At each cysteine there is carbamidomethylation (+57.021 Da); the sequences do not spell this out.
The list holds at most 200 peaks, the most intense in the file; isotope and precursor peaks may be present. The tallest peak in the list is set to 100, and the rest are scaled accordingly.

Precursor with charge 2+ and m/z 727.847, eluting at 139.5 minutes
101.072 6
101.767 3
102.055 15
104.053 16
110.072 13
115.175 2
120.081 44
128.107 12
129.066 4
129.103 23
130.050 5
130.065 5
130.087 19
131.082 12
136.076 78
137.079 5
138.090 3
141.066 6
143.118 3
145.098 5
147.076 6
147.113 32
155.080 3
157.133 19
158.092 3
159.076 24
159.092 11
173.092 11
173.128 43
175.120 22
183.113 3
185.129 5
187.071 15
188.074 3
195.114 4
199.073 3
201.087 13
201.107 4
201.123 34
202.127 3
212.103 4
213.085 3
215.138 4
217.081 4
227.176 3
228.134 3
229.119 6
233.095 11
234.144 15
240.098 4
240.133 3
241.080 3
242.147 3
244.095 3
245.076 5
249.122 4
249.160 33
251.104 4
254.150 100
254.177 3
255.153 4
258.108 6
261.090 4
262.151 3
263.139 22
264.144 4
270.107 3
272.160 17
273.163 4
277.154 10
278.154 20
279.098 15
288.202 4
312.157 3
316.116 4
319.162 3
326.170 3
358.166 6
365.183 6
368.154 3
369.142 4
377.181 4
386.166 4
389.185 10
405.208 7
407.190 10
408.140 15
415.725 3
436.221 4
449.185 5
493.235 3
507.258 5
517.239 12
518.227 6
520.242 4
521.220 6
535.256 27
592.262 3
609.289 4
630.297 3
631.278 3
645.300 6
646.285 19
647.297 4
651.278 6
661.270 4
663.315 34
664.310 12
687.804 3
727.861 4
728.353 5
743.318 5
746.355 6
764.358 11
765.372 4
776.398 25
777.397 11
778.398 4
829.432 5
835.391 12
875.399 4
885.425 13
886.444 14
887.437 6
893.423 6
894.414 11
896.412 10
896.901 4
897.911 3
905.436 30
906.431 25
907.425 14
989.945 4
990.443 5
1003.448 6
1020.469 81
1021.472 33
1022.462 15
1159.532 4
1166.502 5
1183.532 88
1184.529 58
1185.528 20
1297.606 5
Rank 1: ASIYDEIQQEMK 99%
Molecular formula: C62H99N15O23S
Intensity explained: 65%
Bonds covered: 9 of 11
Source protein: DNA-binding protein SATB1 (SATB1, Q01826)
Position in protein: 496-507
Organism: Homo sapiens
Precursor neutral mass: 1453.679 Da
Residues the ladder does not order: A1-S2, Q9-E10
Fragment ions:
147.113 y1
278.154 y2
535.256 y4
663.315 y5
776.398 y6
905.436 y7
1020.469 y8
1183.532 y9
592.262 y9++
159.076 b2
272.160 b3
129.103 y1-H2O
130.087 y1-NH3
389.185 y3-H2O
517.239 y4-H2O
518.227 y4-NH3
645.300 y5-H2O
646.285 y5-NH3
1003.448 y8-NH3
1166.502 y9-NH3
141.066 b2-H2O
254.150 b3-H2O
1159.532 b10-H2O
131.082 a2
173.128 int(SI-CO)
183.113 int(SI-H2O)
201.123 int(SI)
217.081 int(DE-CO)
233.095 int(EM-CO)
240.098 int(QE-H2O)
245.076 int(DE)
249.160 int(IY-CO)
251.104 int(YD-CO)
258.108 int(QE)
261.090 int(EM)
277.154 int(IY)
279.098 int(YD)
368.154 int(QQE-H2O)
386.166 int(QQE)
408.140 int(YDE)
101.072 Q immonium
102.055 E immonium
104.053 M immonium
136.076 Y immonium
137.079 Y immonium isotope
202.127 int(SI) isotope
255.153 b3-H2O isotope
273.163 b3 isotope
777.397 y6 isotope
778.398 y6 2nd isotope
906.431 y7 isotope
1021.472 y8 isotope
1184.529 y9 isotope
1185.528 y9 2nd isotope

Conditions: The sample was prepared from Homo sapiens. Sample conditions: material: peripheral blood mononuclear cell nuclear extract; treatment: none (nuclear proteome); extract: nuclear extract, FASP digest; method: label-free, SAX fractionation; fraction: SAX pH 3. Fragmented using HCD.